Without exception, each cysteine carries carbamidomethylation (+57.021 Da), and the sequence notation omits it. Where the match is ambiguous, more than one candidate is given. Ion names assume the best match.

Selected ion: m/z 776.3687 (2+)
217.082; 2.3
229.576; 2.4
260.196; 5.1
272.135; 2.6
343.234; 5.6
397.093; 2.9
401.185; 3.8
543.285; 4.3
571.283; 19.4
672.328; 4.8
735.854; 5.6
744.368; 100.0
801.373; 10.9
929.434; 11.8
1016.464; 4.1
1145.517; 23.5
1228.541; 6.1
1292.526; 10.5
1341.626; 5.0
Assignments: 260.20: y2 +LK, 272.14: b2 +RD, 571.28: b5 +EAV, 672.33: b6 +T, 801.37: b7 +E, 929.43: b8 +Q, 1016.46: b9 +S, 1145.52: b10 +E, 343.23: y3-CH4SO, 1228.54: b11-CH4SO, 1341.63: b12-CH4SO, 543.29: a5, 744.37: p-CH4SO²⁺, 217.08: int. SE
ID: RDEAVTEQSEM(+15.99)LK
Certainty: firm, 99%
PTMs: oxidation on M11
Chemical formula: C62H106N18O26S
Mass error: -1.2 ppm
Matched intensity: 89%
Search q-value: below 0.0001
Species: Pseudomonas aeruginosa
Neutral mass: 1550.723 Da
Order not fixed by the main ion series: R1-D2, E3-V5, L12-K13

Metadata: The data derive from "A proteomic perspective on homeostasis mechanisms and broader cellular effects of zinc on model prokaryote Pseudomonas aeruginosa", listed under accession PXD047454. Sample source (organism): Pseudomonas aeruginosa PAO1. The sample: material: cells; medium: M9 minimal medium; time: 16 h (mid-log phase). The digesting enzyme was trypsin. Source instrument: Q Exactive.